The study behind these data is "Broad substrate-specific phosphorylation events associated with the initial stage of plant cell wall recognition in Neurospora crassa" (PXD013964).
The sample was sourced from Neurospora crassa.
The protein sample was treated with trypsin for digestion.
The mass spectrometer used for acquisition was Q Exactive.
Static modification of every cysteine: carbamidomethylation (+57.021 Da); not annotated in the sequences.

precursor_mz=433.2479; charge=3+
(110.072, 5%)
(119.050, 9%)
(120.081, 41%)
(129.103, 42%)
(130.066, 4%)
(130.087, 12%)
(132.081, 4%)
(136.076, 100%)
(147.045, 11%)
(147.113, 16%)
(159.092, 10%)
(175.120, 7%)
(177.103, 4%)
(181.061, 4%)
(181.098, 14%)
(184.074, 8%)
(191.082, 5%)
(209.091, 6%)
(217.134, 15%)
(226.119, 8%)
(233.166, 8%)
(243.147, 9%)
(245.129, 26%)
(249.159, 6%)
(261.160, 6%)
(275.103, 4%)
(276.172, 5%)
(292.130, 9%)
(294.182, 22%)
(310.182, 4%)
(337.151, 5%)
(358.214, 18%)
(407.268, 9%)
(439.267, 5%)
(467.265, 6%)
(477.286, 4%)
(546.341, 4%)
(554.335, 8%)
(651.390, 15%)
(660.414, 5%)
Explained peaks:
147.113  y1
294.182  y2
407.268  y3
554.335  y4
651.390  y5
292.130  b2
129.103  y1-H2O
130.087  y1-NH3
276.172  y2-H2O
275.103  b2-NH3
217.134  internal PF-CO
233.166  internal FL-CO
243.147  internal NK
245.129  internal PF
261.160  internal FL
358.214  internal LPF
120.081  imm F
136.076  imm Y
Putative peptide: YQNKLPFLFK
Estimated probability: 99%
Precursor error: -0.9 ppm; Explained intensity: 73%; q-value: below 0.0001; Source protein: Mannose-6-phosphate isomerase (103E1.170, Q870Y1); Protein positions: 89-98; Species: Neurospora crassa